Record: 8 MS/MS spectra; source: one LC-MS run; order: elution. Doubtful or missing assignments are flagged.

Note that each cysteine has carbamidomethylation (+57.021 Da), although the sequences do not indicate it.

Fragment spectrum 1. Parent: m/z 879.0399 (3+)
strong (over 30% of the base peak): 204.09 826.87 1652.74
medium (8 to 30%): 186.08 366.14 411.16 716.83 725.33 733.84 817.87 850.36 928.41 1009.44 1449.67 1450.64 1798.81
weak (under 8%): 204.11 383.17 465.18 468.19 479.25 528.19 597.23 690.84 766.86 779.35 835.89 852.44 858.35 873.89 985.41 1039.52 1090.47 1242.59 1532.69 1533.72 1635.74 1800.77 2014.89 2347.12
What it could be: no reliable match

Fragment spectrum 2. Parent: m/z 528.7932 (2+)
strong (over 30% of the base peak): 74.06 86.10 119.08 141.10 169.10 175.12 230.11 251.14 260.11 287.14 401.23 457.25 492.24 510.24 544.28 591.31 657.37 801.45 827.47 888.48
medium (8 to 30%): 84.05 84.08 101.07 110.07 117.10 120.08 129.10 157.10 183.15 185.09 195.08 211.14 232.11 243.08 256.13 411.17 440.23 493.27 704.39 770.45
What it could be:
1. TQGILSPGQR - highly likely, 95%
Matched peaks: 175.12 (y_1 +R), 457.25 (y_4 +PGQ), 544.28 (y_5 +S), 657.37 (y_6 +L), 770.45 (y_7 +I), 827.47 (y_8 +G), 230.11 (b_2 +TQ), 287.14 (b_3 +G), 440.23 (y_4-NH3), 74.06 (a_1), 84.05 (imm. Q-NH3), 86.10 (imm. L/I), 101.07 (imm. Q)

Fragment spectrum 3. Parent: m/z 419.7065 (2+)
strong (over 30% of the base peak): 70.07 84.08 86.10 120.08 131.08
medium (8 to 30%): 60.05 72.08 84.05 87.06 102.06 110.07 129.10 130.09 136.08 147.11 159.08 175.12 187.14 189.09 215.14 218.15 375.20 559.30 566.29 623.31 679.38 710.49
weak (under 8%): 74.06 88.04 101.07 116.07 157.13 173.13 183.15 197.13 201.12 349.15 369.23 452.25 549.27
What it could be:
1. SGFGVSER - about even, 40%
2. TLYGNDR - less likely, 5%
3. anything else - about even, 55%
The fragments do not clearly separate these candidates.
Matched peaks (top candidate): 175.12 (y_1 +R), 349.15 (b_4), 60.05 (a_1), 72.08 (imm. V), 84.05 (imm. E-H2O), 102.06 (imm. E), 120.08 (imm. F)

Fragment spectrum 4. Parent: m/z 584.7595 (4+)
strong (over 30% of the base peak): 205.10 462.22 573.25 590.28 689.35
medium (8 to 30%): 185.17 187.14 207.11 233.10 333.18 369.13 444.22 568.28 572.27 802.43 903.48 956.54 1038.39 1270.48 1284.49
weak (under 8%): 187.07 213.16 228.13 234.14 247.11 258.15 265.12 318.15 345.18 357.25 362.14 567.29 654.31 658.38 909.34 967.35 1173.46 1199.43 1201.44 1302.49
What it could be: none found

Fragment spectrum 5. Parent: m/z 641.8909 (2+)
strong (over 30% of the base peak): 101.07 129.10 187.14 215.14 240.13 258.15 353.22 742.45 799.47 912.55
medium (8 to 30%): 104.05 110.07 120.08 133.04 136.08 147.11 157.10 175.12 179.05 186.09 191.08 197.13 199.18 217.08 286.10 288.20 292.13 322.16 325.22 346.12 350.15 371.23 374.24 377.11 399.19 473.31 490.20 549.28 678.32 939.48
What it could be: unidentified

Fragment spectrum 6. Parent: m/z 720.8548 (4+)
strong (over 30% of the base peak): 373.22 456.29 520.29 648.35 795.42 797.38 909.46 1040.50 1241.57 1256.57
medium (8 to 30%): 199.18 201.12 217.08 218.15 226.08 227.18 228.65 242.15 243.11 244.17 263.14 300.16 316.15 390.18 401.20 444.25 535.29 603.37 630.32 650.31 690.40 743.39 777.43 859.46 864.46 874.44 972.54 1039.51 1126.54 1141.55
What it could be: unidentified

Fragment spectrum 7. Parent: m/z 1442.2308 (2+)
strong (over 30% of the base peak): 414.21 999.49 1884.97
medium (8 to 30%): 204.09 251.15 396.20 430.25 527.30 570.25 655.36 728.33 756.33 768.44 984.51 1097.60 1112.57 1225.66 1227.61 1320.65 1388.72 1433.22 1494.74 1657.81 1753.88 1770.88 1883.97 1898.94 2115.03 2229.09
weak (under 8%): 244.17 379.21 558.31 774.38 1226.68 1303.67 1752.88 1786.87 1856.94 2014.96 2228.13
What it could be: not identified
A peptide near this m/z would explain some peaks: YIHLQLTDIQYSASHIPQSEQWPK, 2+, precursor 1441.73. Ions: 244.17 (y_2), 414.21 (b_3), 430.25 (y_3), 527.30 (b_4), 558.31 (y_4), 655.36 (b_5), 768.44 (b_6), 774.38 (y_6), 984.51 (b_8), 999.49 (y_8), 1097.60 (b_9), 1112.57 (y_9), 1225.66 (b_10), 1388.72 (b_11), 1494.74 (y_13), 1770.88 (b_15), 1883.97 (b_16), 1898.94 (y_16)

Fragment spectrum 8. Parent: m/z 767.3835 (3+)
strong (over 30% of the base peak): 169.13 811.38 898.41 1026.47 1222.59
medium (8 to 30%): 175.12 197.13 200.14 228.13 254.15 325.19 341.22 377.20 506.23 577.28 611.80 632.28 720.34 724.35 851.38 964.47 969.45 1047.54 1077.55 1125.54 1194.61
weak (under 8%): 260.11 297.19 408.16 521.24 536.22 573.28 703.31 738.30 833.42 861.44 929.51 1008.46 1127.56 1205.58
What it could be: none found
A peptide near this m/z would explain some peaks: LAMQEFMILPVGASSFAEAMR, 3+, precursor 767.05. Ions: 175.12 (y_1), 377.20 (y_3), 577.28 (y_5), 720.34 (b_6), 724.35 (y_6), 811.38 (y_7), 851.38 (b_7), 898.41 (y_8), 964.47 (b_8), 969.45 (y_9), 1026.47 (y_10), 1077.55 (b_9), 1125.54 (y_11), 1222.59 (y_12)

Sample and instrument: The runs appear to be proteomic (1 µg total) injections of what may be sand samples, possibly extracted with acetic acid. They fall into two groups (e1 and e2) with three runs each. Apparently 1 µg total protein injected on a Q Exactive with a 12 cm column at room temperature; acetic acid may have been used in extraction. Peptides were produced with trypsin as the protease. Frag. method: HCD.